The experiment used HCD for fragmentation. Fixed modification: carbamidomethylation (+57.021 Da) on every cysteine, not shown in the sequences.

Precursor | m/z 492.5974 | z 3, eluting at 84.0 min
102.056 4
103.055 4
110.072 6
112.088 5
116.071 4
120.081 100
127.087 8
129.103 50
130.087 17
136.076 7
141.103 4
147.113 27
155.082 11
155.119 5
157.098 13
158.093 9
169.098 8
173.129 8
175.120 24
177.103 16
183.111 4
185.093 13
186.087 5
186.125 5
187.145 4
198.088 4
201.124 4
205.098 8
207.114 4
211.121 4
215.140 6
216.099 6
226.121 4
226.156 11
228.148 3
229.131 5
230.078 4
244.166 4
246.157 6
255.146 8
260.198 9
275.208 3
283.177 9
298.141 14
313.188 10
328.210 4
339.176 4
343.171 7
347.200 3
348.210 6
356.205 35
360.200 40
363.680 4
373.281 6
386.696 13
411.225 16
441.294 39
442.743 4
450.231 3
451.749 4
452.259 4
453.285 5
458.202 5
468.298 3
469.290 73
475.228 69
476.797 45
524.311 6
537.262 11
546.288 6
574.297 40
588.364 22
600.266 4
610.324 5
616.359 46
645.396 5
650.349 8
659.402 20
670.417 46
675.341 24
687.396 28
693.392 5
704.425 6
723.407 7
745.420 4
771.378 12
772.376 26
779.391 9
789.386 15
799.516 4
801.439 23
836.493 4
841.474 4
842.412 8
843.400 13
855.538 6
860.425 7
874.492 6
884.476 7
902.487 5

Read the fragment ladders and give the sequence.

The precursor ion (m/z 492.5974, charge 3+) has a neutral mass of 1474.770 Da.

Reading the y ions from the C-terminus, with water plus a proton (19.018) as the start:
y1 175.120: +156.102 = R
y2 246.157: +71.037 = A
y3 360.200: +114.043 = N
y4 475.228: +115.028 = D
y5 574.297: +99.069 = V
y6 675.341: +101.044 = T
y7 789.386: +114.045 = N
y8 860.425: +71.039 = A
From: last y ion; to: whole peptide (MH+); difference: 615.35 = an open gap

b ions, from the N-terminus, starting at a proton (1.007):
b2 228.148: +227.141 = maybe A + R, or L/I + N, or Q + V; order not shown
b3 356.205: +128.057 = Q
b4 469.290: +113.085 = L/I
b5 616.359: +147.069 = F
b6 687.396: +71.037 = A
b7 801.439: +114.043 = N
b8 902.487: +101.048 = T

Result: <227.141>QLFANTVDNAR, incomplete where a mass is shown. Any L could be I.

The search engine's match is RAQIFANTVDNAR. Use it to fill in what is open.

RA weighs 227.138, for the gap of 227.141.
The whole peptide comes to 1474.764 Da, against 1474.770 measured.

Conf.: very high, 99%
Annotated peaks:
112.088	Imm-R-NH3
120.081	Imm-F
158.093	y1-NH3
173.129	int TV-CO
175.120	y1
186.087	int AN
198.088	int NT-H2O
201.124	int TV
211.121	b2-NH3
216.099	int NT
228.148	b2
229.131	y2-NH3
230.078	int DN
246.157	y2
313.188	int AQI
328.210	a3
339.176	b3-NH3
343.171	y3-NH3
356.205	b3
360.200	y3
441.294	a4
442.743	b8-H2O 2+
451.749	b8 2+
452.259	b4-NH3
458.202	y4-NH3
469.290	b4
475.228	y4
574.297	y5
588.364	a5
616.359	b5
659.402	a6
675.341	y6
687.396	b6
771.378	y7-H2O
789.386	y7
801.439	b7
842.412	y8-H2O
843.400	y8-NH3
860.425	y8
874.492	a8
884.476	b8-H2O
902.487	b8